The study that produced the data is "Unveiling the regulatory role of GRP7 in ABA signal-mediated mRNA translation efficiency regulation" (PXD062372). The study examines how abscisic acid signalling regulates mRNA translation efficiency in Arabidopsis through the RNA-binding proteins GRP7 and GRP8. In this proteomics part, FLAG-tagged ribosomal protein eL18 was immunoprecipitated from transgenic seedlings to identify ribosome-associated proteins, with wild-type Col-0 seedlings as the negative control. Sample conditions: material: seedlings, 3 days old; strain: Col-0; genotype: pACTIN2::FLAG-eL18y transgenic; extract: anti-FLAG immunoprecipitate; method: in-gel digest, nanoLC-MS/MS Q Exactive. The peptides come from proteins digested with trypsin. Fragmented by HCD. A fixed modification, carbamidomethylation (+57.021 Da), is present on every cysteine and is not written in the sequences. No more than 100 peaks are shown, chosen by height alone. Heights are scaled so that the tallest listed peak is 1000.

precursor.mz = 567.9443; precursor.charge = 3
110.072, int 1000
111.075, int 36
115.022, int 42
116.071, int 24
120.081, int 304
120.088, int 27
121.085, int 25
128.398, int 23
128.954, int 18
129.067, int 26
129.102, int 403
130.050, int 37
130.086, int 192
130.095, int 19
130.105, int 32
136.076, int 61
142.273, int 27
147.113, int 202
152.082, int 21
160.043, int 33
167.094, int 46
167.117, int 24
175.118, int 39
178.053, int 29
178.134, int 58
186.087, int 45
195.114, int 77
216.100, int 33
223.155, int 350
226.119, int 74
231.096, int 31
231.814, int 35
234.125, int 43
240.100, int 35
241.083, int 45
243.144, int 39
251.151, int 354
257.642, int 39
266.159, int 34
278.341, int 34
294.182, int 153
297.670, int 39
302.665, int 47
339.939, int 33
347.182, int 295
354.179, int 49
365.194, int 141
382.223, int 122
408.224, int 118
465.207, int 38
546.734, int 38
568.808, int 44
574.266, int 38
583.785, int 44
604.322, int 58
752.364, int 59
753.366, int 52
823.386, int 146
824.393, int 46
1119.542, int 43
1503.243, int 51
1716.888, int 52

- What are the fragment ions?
  147.113: y1+ +K; 294.182: y2+ +F; 408.224: y3+ +N; 752.364: y6+ +NTE; 251.151: b2+ +HL; 365.194: b3+ +N; 129.102: y1-H2O+; 130.086: y1-NH3+; 347.182: b3-H2O+; 604.322: b5-H2O+; 302.665: b5-H2O++; 223.155: a2+; 186.087: internal-AN; 216.100: internal-NT; 231.096: internal-TE; 243.144: internal-NK; 110.072: imm(H); 120.081: imm(F); 111.075: imm(H) iso1; 121.085: imm(F) iso1; 753.366: y6+ iso1

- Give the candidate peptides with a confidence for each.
  HLNKEQEANTENFK [0.99]